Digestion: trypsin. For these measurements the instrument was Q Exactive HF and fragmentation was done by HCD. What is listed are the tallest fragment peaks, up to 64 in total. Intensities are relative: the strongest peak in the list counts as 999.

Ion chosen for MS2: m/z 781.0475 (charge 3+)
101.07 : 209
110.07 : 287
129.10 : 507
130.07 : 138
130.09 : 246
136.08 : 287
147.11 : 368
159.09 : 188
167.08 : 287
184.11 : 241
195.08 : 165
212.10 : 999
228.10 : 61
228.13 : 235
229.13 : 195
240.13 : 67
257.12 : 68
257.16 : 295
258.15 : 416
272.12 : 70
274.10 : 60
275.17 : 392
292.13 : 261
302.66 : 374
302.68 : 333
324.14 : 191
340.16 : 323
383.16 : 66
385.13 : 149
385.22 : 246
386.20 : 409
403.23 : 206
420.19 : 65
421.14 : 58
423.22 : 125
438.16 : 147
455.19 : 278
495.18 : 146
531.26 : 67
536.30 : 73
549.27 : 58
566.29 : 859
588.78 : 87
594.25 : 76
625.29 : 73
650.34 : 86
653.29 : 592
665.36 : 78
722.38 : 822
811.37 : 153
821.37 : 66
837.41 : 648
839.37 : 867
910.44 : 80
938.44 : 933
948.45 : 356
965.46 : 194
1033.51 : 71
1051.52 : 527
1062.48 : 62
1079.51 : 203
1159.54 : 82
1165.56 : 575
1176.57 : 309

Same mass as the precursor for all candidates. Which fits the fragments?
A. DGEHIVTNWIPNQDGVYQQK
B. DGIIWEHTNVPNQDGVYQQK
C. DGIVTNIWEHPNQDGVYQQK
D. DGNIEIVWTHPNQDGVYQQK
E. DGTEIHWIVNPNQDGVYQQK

E = DGTEIHWIVNPNQDGVYQQK.

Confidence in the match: 0.98
Annotated peaks: 101.07 = immonium Q, 110.07 = immonium H, 129.10 = y1-H2O, 130.09 = y1-NH3, 136.08 = immonium Y, 147.11 = y1, 159.09 = immonium W, 184.11 = internal NP-CO, 212.10 = internal NP, 229.13 = internal QQ-CO, 257.12 = internal QQ, 257.16 = y2-H2O, 258.15 = y2-NH3, 272.12 = internal DGV, 274.10 = b3, 275.17 = y2, 292.13 = internal YQ, 324.14 = internal HW, 340.16 = internal PNQ, 385.13 = b4-H2O, 385.22 = y3-H2O, 386.20 = y3-NH3, 403.23 = y3, 420.19 = b7^2, 455.19 = internal PNQD, 531.26 = y9-H2O^2, 536.30 = internal HWIV, 549.27 = y4-NH3, 566.29 = y4, 588.78 = y10^2, 625.29 = a6, 653.29 = b6, 665.36 = y5, 722.38 = y6, 811.37 = a7, 837.41 = y7, 839.37 = b7, 948.45 = y8-NH3, 965.46 = y8, 1033.51 = b9-H2O, 1051.52 = b9, 1062.48 = y9-NH3, 1079.51 = y9, 1159.54 = y10-NH3, 1165.56 = b10, 1176.57 = y10